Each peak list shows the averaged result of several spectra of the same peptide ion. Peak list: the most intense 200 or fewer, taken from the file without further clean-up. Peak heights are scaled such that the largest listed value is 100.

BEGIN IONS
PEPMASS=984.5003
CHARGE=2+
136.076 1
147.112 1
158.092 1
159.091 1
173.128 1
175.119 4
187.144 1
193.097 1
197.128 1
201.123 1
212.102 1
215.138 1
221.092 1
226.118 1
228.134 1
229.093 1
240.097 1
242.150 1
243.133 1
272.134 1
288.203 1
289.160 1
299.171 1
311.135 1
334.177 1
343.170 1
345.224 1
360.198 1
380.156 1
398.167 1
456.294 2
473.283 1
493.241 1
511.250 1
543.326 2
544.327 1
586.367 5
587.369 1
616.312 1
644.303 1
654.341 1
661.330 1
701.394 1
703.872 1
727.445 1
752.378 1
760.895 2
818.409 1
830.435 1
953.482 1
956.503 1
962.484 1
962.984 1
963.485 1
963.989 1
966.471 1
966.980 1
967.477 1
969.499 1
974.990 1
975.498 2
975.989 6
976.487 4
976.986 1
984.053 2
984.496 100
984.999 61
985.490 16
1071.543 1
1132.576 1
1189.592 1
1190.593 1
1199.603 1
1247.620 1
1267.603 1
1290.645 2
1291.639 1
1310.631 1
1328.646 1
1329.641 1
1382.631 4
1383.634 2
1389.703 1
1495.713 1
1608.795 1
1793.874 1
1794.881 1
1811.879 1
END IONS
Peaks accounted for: y1 175.119 | y2 289.160 | y3 360.198 | y4 473.283 | y5 586.367 | y6 701.394 | y7 830.435 | y11²⁺ 654.341 | y12²⁺ 703.872 | y13²⁺ 760.895 | b2 221.092 | b3 334.177 | b6 661.330 | b11 1267.603 | b12 1382.631 | b13 1495.713 | b14 1608.795 | b16 1793.874 | y1-NH3 158.092 | y2-NH3 272.134 | y3-NH3 343.170 | y9-NH3 1132.576 | y10-NH3 1189.592 | y11-NH3 1290.645 | y12-NH3 1389.703 | y13-NH3²⁺ 752.378 | b6-NH3 644.303 | a2 193.097 | precursor-H2O²⁺ 975.498 | precursor-NH3²⁺ 975.989 | precursor²⁺ 984.496 | internal VT-CO 173.128 | internal VT 201.123 | internal LN 228.134 | internal NN 229.093 | internal LAN 299.171 | immonium Y 136.076 | y5 M+1 587.369 | precursor-NH3²⁺ M+1 976.487 | precursor-NH3²⁺ M+2 976.986 | precursor²⁺ M+1 984.999 | precursor²⁺ M+2 985.490 | y10-NH3 M+1 1190.593 | y11-NH3 M+1 1291.639 | b12 M+1 1383.634 | b16 M+1 1794.881
Likeliest peptide: GYLNNVTGYREDLLANR
Chance of being right: 99%
PTMs: none
Explained intensity: 89%
Backbone bonds with an ion: 12 of 16
Protein: (S)-ureidoglycine aminohydrolase (allE, P75713)
Position in protein: 2-18
Stretches of unproven order: G1-Y2, T7-R10

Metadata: Taxonomy: Escherichia coli. Precursors were fragmented using HCD.